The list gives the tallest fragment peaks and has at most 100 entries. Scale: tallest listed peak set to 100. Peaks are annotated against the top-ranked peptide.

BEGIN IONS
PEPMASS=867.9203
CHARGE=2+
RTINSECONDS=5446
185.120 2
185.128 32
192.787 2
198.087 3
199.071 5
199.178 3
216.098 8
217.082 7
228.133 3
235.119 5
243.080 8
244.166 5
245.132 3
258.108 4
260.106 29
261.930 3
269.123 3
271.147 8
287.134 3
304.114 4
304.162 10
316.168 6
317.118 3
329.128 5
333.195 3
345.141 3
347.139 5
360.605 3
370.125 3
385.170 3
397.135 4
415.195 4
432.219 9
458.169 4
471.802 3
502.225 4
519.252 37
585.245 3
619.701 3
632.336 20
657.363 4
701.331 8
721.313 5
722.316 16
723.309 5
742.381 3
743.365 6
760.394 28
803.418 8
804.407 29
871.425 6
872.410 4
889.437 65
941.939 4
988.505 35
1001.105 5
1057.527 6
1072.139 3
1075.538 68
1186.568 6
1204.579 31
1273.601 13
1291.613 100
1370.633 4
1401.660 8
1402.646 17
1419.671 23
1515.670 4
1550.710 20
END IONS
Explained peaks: 304.162 -> y2+ +ER | 432.219 -> y3+ +Q | 519.252 -> y4+ +S | 632.336 -> y5+ +L | 760.394 -> y6+ +Q | 889.437 -> y7+ +E | 988.505 -> y8+ +V | 1075.538 -> y9+ +S | 1204.579 -> y10+ +E | 1291.613 -> y11+ +S | 1419.671 -> y12+ +Q | 1550.710 -> y13+ +M | 185.128 -> b2+ +AI | 316.168 -> b3+ +M | 287.134 -> y2-NH3+ | 415.195 -> y3-NH3+ | 502.225 -> y4-NH3+ | 742.381 -> y6-H2O+ | 743.365 -> y6-NH3+ | 871.425 -> y7-H2O+ | 872.410 -> y7-NH3+ | 1057.527 -> y9-H2O+ | 1186.568 -> y10-H2O+ | 1273.601 -> y11-H2O+ | 1401.660 -> y12-H2O+ | 1402.646 -> y12-NH3+ | 701.331 -> y12-H2O++ | 198.087 -> int. QS-H2O | 199.071 -> int. SE-H2O | 216.098 -> int. QS | 217.082 -> int. SE | 245.132 -> int. IM | 258.108 -> int. EQ | 260.106 -> int. MQ | 304.114 -> int. SES | 329.128 -> int. MQS-H2O | 345.141 -> int. QSE | 347.139 -> int. MQS
Ranked matches:
* AIMQSESVEQLSQER, probability 99%
Mods: none
Formula: C70H119N21O28S
Precursor mass error: +0.4 ppm
Cleavages seen: 12 of 14
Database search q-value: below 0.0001
Taxon: Chlorobaculum tepidum
Order taken from the database: A1-I2, E14-R15

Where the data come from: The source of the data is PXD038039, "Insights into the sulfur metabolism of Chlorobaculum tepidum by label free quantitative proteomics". The sample originates from Chlorobaculum tepidum TLS. Sample conditions: material: whole cell lysate; time: 40 hours post incubation. Digestion enzyme: trypsin. Fragmentation by HCD.